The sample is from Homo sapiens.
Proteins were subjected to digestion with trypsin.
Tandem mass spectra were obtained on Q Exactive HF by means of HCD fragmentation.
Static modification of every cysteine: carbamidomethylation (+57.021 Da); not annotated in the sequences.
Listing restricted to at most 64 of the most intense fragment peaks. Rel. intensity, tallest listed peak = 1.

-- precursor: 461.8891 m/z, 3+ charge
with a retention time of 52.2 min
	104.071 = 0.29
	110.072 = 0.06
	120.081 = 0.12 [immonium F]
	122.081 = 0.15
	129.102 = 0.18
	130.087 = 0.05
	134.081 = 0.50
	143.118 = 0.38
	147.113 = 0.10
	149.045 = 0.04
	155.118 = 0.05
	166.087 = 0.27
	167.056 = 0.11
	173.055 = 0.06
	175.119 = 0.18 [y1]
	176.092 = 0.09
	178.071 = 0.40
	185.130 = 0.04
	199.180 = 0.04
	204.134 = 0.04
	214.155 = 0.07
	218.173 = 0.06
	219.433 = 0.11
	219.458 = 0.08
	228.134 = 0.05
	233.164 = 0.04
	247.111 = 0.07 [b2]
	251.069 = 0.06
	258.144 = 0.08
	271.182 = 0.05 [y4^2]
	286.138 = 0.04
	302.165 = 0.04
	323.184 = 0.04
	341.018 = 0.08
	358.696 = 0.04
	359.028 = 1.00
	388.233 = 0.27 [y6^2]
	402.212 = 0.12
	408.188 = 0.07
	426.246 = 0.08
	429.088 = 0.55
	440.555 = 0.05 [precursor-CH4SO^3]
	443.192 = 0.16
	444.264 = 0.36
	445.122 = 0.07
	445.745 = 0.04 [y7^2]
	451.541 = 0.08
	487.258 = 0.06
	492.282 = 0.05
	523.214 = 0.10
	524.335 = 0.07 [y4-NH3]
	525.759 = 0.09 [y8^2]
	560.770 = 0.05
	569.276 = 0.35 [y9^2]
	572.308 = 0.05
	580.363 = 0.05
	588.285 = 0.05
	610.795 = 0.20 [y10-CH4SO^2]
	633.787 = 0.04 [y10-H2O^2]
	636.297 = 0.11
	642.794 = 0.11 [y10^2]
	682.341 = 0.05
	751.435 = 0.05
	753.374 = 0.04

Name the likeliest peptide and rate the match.
VM(+15.99)SCDSFPIRR
Confidence: 99%

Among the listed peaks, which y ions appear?
y1, y4, y6, y7, y8, y9 and y10.

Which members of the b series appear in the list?
b2.

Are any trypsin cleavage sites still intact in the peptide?
1, namely after R10.